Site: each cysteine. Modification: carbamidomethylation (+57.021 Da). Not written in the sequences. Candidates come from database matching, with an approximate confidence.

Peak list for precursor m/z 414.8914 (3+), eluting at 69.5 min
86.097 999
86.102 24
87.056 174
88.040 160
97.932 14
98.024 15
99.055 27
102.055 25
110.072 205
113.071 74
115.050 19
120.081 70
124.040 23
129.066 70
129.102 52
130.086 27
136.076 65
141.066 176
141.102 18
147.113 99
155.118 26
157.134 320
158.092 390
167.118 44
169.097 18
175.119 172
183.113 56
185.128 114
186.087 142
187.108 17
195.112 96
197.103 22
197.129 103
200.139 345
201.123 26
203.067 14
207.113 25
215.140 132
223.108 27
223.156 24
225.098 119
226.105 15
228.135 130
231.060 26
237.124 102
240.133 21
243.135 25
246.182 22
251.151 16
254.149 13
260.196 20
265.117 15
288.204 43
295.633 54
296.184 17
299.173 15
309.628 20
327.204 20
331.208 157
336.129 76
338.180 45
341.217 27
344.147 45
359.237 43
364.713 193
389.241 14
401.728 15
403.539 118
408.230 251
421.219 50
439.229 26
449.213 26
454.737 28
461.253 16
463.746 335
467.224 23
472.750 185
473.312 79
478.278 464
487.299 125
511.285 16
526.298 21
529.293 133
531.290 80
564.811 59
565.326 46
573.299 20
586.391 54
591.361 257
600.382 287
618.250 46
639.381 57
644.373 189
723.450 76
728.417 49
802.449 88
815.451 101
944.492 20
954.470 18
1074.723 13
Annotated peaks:
m/z 175.119: y1
m/z 331.208: y3
m/z 478.278: y4
m/z 591.361: y5
m/z 296.184: y5++
m/z 728.417: y6
m/z 364.713: y6++
m/z 815.451: y7
m/z 408.230: y7++
m/z 944.492: y8
m/z 472.750: y8++
m/z 529.293: y9++
m/z 564.811: y10++
m/z 186.087: b2
m/z 299.173: b3
m/z 461.253: y4-NH3
m/z 463.746: y8-H2O++
m/z 87.056: a1
m/z 158.092: a2
m/z 157.134: int. AL-CO
m/z 185.128: int. AL
m/z 197.103: int. SH-CO
m/z 215.140: int. LE-CO
m/z 223.156: int. HI-CO
m/z 225.098: int. SH
m/z 243.135: int. LE
m/z 251.151: int. HI
m/z 338.180: int. SHI
m/z 467.224: int. LESH
m/z 86.097: imm L/I
m/z 102.055: imm E
m/z 110.072: imm H
m/z 120.081: imm F
ID: NALESHIFGVR
Confidence: secure
Mods: none
Formula: C55H87N17O16
Monoisotopic mass: 1241.6517 Da
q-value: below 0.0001
Organism: Nematostella vectensis
Order taken from the database: G9-V10

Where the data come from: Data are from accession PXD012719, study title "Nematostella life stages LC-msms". Sample species: Nematostella vectensis. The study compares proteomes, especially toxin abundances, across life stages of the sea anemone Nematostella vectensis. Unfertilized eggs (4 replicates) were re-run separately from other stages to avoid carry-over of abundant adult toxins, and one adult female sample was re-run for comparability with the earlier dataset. The protease here was trypsin. Acquisition details: instrument Q Exactive, fragmentation HCD.